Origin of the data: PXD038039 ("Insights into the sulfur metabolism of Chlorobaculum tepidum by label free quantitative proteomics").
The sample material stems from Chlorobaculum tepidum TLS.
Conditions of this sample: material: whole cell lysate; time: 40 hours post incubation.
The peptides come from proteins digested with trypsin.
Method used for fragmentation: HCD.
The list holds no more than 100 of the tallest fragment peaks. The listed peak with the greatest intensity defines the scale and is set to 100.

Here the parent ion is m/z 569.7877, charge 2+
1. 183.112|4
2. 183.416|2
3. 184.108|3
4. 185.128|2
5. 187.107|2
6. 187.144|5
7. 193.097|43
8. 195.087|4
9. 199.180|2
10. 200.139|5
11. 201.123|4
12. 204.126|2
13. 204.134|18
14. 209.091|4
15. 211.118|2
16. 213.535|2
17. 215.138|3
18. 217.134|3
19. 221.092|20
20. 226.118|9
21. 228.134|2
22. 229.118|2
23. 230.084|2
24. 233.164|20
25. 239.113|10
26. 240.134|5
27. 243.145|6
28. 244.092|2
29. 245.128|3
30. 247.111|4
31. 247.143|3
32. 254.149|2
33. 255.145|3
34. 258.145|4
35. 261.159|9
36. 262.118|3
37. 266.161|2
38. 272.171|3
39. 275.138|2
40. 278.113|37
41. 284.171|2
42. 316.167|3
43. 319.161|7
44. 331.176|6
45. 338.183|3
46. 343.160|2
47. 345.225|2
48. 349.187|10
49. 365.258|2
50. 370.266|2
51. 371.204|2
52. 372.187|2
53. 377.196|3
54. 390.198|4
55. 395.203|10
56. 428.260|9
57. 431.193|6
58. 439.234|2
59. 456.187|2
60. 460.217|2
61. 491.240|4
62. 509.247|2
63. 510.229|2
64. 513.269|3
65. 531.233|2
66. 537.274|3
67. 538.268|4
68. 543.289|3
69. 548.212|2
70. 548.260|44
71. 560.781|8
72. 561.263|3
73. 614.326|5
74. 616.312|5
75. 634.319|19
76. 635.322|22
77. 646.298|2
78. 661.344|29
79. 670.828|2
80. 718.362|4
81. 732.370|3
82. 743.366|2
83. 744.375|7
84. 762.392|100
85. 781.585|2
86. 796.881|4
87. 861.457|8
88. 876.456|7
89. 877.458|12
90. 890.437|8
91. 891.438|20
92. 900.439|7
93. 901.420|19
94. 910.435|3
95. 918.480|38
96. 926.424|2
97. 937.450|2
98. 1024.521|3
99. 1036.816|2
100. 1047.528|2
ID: GYGVTLGNAMR
Probability correct: 99%
Mods: none
Precursor mass error: +0.7 ppm
Explained intensity: 35%
Cleavages seen: 6 of 10
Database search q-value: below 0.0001
Protein: DNA-directed RNA polymerase subunit alpha (rpoA, Q8KAJ8)
Location: 33-43
Order taken from the database: G1-Y2, V4-T5, A9-R11
Labelled peaks: y3 at 377.196, y4 at 491.240, y5 at 548.260, y6 at 661.344, y6++ at 331.176, y8 at 861.457, y9 at 918.480, b2 at 221.092, b3 at 278.113, y5-NH3 at 531.233, b5-H2O at 460.217, a2 at 193.097, parent-H2O++ at 560.781, internal-VT-H2O at 183.112, internal-TL-CO at 187.144, internal-VT at 201.123, internal-TL at 215.138, internal-GVT-H2O at 240.134, internal-GVT at 258.145
Further peaks fit a co-eluting peptide: VM(ox)FEADGVPR, charge 2, m/z 568.77; its peaks: b2 at 247.111, y2 at 272.171, y4 at 428.260, y5 at 543.289, y6 at 614.326, y7 at 743.366, y8 at 890.437